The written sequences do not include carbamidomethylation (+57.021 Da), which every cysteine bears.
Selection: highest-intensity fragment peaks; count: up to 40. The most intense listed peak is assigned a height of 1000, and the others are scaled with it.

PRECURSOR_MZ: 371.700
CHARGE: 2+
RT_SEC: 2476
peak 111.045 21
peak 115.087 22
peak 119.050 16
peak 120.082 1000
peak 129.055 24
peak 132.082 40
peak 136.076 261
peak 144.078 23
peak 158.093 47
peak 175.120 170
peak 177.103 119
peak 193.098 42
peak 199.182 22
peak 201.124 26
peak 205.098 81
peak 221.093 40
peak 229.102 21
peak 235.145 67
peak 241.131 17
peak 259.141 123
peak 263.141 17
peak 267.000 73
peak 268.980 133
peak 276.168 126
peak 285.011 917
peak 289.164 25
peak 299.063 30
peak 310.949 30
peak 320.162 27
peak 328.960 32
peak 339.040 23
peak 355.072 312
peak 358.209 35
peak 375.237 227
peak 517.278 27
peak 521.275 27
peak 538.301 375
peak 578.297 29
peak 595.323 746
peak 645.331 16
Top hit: FGYVTR
Estimated probability: 0.99
Competing matches: n/a
Modified residues: none
Calculated monoisotopic mass: 741.3810 Da
Share of listed intensity explained: 66%
Neutral mass: 741.385 Da
Order not shown by the fragments: none
Fragment assignments:
imm F	120.082
imm Y	136.076
y1-NH3	158.093
y1	175.120
a2	177.103
GY-CO internal	193.098
VT internal	201.124
b2	205.098
GY internal	221.093
YV-CO internal	235.145
y2-NH3	259.141
YV internal	263.141
y2	276.168
GYV internal	320.162
y3-NH3	358.209
y3	375.237
y4-NH3	521.275
y4	538.301
y5-NH3	578.297
y5	595.323

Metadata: The sample material stems from Homo sapiens. Fragmentation was carried out by HCD.